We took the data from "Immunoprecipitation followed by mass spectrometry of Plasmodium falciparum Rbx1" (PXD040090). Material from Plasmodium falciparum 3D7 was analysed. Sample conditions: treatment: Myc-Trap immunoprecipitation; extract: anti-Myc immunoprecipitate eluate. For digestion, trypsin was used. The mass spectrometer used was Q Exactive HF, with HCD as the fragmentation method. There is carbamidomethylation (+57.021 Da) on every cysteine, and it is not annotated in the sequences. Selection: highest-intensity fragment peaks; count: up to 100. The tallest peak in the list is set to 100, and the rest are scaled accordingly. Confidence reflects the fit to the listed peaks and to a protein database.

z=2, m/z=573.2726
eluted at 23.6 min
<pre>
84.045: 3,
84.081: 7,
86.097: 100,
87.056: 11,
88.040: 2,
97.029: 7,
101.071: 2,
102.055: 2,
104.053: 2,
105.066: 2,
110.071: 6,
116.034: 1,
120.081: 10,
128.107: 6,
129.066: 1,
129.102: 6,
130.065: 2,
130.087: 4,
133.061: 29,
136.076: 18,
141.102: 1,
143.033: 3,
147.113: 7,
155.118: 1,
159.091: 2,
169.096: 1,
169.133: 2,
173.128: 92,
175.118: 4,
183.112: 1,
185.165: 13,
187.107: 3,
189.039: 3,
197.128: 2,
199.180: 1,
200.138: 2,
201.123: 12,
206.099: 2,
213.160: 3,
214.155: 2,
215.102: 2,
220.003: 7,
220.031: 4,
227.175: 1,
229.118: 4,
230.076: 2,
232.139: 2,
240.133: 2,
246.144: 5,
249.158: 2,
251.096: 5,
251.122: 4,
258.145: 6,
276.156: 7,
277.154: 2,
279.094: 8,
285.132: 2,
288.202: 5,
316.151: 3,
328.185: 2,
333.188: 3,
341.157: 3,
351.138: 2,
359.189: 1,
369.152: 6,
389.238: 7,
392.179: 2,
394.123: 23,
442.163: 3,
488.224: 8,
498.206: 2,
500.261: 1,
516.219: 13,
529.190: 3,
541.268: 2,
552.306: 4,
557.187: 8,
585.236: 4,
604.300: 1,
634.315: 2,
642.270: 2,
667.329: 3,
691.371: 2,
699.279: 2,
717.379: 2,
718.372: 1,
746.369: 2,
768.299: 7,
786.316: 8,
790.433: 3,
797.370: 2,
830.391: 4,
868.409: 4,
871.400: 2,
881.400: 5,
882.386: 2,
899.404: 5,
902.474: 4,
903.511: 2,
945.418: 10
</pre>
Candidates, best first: {"SIDYDYIEK": "confident, 99%"}
Error: +1.6 ppm
Backbone bonds with an ion: 7 of 8
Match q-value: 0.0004
Annotated peaks: 84.045 (immonium E-H2O); 84.081 (immonium K-NH3); 86.097 (immonium L/I); 88.040 (immonium D); 102.055 (immonium E); 129.102 (y(1)-H2O); 130.087 (y(1)-NH3); 136.076 (immonium Y); 147.113 (y(1)); 173.128 (a(2)); 183.112 (b(2)-H2O); 201.123 (b(2)); 229.118 (int(ID)); 249.158 (int(YI-CO)); 258.145 (y(2)-H2O); 276.156 (y(2)); 277.154 (int(YI)); 316.151 (b(3)); 389.238 (y(3)); 392.179 (int(IDY)); 394.123 (int(DYD)); 442.163 (int(YDY)); 552.306 (y(4)); 557.187 (int(DYDY)); 667.329 (y(5)); 830.391 (y(6)); 945.418 (y(7))